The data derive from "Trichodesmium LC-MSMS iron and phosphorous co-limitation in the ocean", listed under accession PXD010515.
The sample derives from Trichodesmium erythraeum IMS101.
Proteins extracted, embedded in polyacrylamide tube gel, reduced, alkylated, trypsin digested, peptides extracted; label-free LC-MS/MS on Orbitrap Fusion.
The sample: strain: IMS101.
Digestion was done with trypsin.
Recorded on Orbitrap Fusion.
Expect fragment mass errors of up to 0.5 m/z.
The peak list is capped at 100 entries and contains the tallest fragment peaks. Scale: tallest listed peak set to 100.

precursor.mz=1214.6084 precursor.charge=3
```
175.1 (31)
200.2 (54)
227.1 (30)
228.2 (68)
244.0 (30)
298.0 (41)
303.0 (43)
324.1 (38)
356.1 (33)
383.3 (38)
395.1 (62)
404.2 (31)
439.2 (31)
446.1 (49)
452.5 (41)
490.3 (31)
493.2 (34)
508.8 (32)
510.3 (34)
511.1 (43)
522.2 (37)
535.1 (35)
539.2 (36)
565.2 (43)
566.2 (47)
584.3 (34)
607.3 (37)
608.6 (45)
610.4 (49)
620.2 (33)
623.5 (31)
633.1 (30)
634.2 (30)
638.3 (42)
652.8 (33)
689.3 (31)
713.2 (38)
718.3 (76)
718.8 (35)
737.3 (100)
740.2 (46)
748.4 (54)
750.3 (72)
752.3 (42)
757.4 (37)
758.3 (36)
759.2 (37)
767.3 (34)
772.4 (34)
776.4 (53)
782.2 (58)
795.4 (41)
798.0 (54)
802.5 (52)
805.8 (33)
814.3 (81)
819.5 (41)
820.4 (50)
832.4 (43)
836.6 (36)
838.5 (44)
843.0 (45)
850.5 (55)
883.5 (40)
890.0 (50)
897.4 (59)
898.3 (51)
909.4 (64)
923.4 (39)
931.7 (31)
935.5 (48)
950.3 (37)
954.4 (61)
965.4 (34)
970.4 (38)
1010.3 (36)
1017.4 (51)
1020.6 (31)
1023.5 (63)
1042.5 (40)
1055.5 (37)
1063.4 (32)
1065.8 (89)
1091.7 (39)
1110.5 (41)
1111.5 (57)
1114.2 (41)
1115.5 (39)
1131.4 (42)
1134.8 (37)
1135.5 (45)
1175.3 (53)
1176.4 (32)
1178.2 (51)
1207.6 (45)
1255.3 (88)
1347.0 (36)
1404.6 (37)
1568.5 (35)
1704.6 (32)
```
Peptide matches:
- NLSPLIVVPSGGGESNQTLIDDPDIM(ox)ILEDSTSAK: good
Mods: oxidation on M26
Mass error: +0.1 ppm
Intensity explained: 10%
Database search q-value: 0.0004
Source protein: Clostridial hydrophobic (Tery_2459, Q112A3)
Position in protein: 241-275
Protein's organism: Trichodesmium erythraeum
Measured neutral mass: 3640.803 Da
Residues whose order the peaks leave open: N1-L2, S3-I6, P9-S10, G11-I25, M26-I27, E29-D30, S31-K35
Identified fragments: 200.2 a2 or y2-H2O; 228.2 b2; 493.2 y5; 638.3 b6; 737.3 y7; 836.6 b8; 850.5 y8; 1020.6 b10; 1110.5 y10